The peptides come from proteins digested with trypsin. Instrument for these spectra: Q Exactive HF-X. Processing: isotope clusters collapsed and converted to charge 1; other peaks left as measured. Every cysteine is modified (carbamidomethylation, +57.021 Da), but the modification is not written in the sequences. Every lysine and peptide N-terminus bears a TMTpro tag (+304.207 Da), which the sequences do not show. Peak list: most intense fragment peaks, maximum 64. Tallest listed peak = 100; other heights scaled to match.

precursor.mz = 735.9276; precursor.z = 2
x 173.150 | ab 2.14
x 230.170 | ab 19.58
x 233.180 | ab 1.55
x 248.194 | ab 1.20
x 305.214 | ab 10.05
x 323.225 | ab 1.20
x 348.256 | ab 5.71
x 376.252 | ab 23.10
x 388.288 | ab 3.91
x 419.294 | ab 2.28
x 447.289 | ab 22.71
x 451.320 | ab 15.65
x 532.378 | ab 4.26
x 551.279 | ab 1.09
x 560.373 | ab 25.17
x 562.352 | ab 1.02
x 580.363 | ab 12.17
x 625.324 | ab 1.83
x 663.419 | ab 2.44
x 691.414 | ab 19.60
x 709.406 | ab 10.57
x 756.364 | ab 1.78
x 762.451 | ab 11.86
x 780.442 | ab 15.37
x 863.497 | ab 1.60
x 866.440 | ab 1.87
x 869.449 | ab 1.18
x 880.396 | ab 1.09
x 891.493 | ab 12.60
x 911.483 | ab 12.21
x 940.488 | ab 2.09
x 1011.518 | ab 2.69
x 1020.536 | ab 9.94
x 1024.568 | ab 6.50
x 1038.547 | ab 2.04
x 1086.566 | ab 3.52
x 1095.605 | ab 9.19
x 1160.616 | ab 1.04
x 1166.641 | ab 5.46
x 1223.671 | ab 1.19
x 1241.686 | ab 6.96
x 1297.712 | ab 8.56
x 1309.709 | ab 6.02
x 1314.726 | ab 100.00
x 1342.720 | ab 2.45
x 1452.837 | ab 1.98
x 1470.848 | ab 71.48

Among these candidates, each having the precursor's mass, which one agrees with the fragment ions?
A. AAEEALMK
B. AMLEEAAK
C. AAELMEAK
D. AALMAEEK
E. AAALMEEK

Answer: D, AALMAEEK.

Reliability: 0.99
Ion assignments:
* 1470.848 = parent+
* 560.373 = b3+
* 376.252 = b1+
* 447.289 = b2+
* 691.414 = b4+
* 451.320 = y1+
* 780.442 = y4+
* 891.493 = b6+
* 911.483 = y5+
* 580.363 = y2+
* 762.451 = b5+
* 709.406 = y3+
* 305.214 = cleaved tag
* 1020.536 = b7+
* 1095.605 = y7+
* 1024.568 = y6+
* 348.256 = a1+
* 532.378 = a3+
* 663.419 = a4+
* 419.294 = a2+
* 863.497 = a6+
* 562.352 = y2-H2O+